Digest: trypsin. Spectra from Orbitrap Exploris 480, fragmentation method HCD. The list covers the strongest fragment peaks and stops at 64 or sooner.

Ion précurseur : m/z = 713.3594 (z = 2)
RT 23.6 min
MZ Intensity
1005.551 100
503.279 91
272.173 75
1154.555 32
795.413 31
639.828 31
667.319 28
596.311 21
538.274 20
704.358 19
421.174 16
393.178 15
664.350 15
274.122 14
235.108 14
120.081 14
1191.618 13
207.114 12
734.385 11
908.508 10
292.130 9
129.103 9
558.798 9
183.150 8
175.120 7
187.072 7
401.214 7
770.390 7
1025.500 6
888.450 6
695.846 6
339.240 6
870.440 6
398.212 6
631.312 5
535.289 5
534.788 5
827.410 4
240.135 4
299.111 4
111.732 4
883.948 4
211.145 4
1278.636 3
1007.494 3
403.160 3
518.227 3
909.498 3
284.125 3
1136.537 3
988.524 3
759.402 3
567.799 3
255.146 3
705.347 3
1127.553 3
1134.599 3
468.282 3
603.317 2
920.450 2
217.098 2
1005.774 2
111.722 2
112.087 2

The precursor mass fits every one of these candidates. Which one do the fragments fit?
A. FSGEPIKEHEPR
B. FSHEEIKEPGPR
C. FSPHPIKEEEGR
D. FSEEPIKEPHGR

A, that is, FSGEPIKEHEPR.

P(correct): 90%
Marked peaks: 112.087 [imm R-NH3]; 120.081 [imm F]; 175.120 [y1]; 183.150 [internal-PI-CO]; 187.072 [internal-GE]; 207.114 [a2]; 211.145 [internal-PI]; 217.098 [b2-H2O]; 235.108 [b2]; 255.146 [y2-NH3]; 272.173 [y2]; 274.122 [b3-H2O]; 284.125 [internal-GEP]; 292.130 [b3]; 339.240 [internal-PIK]; 393.178 [a4]; 398.212 [y6++]; 401.214 [y3]; 403.160 [b4-H2O]; 421.174 [b4]; 468.282 [internal-EPIK]; 503.279 [y8++]; 518.227 [b5]; 538.274 [y4]; 558.798 [y9-H2O++]; 567.799 [y9++]; 596.311 [y10++]; 603.317 [a6]; 631.312 [b6]; 639.828 [y11++]; 667.319 [y5]; 704.358 [parent-H2O++]; 734.385 [internal-PIKEHE]; 759.402 [b7]; 795.413 [y6]; 870.440 [b8-H2O]; 888.450 [b8]; 988.524 [y8-NH3]; 1005.551 [y8]; 1007.494 [b9-H2O]; 1025.500 [b9]; 1134.599 [y9]; 1136.537 [b10-H2O]; 1154.555 [b10]; 1191.618 [y10]